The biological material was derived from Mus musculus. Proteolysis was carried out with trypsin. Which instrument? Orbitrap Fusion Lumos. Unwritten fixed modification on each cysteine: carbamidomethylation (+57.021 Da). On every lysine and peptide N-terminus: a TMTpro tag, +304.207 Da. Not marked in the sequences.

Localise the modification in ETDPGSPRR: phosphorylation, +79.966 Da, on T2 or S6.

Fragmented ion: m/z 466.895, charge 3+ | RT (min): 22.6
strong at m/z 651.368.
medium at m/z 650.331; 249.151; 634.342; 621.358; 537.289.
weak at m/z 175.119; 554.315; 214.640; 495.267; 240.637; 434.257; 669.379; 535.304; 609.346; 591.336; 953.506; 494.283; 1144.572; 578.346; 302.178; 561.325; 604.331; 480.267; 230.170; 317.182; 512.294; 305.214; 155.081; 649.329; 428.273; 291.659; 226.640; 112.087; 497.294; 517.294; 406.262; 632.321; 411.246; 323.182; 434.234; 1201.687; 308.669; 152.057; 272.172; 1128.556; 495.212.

The modification is located at S6, i.e. ETDPGS(+79.97)PRR. The ion evidence from b2 at 535.304 and b3 at 650.331 matches a modified S6 and not a modification on T2.

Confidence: almost certain
Marked peaks: {"y1": 175.12, "y3": 428.27, "y3^2+": 214.64, "b1": 434.26, "b2": 535.30, "b3": 650.33, "y3-NH3": 411.25, "y4-H3PO4": 497.29, "y4-H3PO4^2+": 249.15, "y5-H3PO4": 554.32, "y6-H3PO4": 651.37, "b2-H2O": 517.29, "b3-H2O": 632.32, "a1": 406.26, "prec-H3PO4^3+": 434.23, "internal-PG": 155.08, "immonium R-NH3": 112.09, "cleaved tag": 305.21}